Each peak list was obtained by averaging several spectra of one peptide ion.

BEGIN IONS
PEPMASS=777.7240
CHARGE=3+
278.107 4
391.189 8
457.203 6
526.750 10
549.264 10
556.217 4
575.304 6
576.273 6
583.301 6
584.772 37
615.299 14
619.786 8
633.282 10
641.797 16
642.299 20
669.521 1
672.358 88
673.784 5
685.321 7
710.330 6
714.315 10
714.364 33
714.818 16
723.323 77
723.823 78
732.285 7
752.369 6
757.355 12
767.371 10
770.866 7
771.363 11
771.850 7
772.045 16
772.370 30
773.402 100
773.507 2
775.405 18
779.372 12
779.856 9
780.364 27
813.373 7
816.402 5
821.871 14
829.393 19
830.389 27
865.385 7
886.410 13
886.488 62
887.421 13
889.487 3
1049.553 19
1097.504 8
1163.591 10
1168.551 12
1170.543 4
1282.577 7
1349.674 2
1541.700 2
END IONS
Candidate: RTDELVDGPNANYITPTALDR (99%)
Modified residues: none
Calculated monoisotopic mass: 2330.1503 Da
Cleavages seen: 11 of 20
Protein's organism: Zea mays
Matched peaks: y5 (575.304); y6 (672.358); y7 (773.402); y8 (886.488); y9 (1049.553); y10 (1163.591); b5 (615.299); b6 (714.364); b7 (829.393); b8 (886.410); b10 (1097.504); b10++ (549.264); b11 (1168.551); b11++ (584.772); b12 (1282.577); b12++ (641.797); b13++ (723.323); b14++ (779.856); b15++ (830.389); b12-NH3++ (633.282); b13-H2O++ (714.315); b13-NH3++ (714.818); b14-NH3 (1541.700); b14-H2O++ (770.866); b14-NH3++ (771.363); b15-NH3++ (821.871); p-NH3+++ (772.045); internal-NY (278.107); internal-NYI (391.189); b12++ isotope (642.299); b13++ isotope (723.823); p-NH3+++ isotope (772.370); b8 isotope (887.421)

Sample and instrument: The biological material was derived from Zea mays. Tandem mass spectra were obtained by CID.